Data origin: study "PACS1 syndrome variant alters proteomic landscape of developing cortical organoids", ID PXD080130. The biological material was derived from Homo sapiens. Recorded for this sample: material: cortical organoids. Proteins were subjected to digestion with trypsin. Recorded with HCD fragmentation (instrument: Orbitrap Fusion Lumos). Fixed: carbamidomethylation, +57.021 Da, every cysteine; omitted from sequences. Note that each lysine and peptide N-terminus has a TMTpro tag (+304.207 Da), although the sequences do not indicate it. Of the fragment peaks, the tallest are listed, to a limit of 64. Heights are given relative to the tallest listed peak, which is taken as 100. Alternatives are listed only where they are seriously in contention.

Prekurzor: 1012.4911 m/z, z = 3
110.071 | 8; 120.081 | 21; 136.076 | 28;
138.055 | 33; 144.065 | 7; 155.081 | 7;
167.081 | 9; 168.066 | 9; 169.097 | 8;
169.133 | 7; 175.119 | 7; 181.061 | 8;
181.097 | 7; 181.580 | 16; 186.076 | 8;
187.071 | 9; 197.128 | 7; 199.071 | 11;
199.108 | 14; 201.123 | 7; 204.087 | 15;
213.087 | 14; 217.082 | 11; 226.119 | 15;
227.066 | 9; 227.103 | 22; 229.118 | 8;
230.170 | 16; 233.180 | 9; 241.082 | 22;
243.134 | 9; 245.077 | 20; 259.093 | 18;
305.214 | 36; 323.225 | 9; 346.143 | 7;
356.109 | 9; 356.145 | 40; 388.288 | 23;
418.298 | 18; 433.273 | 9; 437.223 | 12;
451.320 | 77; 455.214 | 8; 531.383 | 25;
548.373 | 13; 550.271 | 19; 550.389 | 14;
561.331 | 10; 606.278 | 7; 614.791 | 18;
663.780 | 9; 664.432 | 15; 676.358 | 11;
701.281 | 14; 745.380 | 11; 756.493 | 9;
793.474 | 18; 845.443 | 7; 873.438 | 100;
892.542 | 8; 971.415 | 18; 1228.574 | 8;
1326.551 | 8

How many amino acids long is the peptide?
Number of residues: 20.

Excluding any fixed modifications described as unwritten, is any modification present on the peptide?
Yes. Modification(s): phosphorylation on S4.

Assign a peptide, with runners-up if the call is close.
QQDS[Phospho]QPEEVMDVLEMVENVK
Confidence in the match: 99%

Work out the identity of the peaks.
b5-H3PO4 at 873.438 | y1 at 451.320 | int PEE at 356.145 | cleaved tag at 305.214 | y4 at 793.474 | b5 at 971.415 | y3 at 664.432 | int PEEVMD at 701.281 | y2 at 550.389 | b3 at 676.358 | b4-H3PO4 at 745.380 | b2 at 561.331 | b1 at 433.273 | b8-H3PO4 at 1228.574 | y5 at 892.542 | int PEEV at 455.214 | b8 at 1326.551 | int VMD at 346.143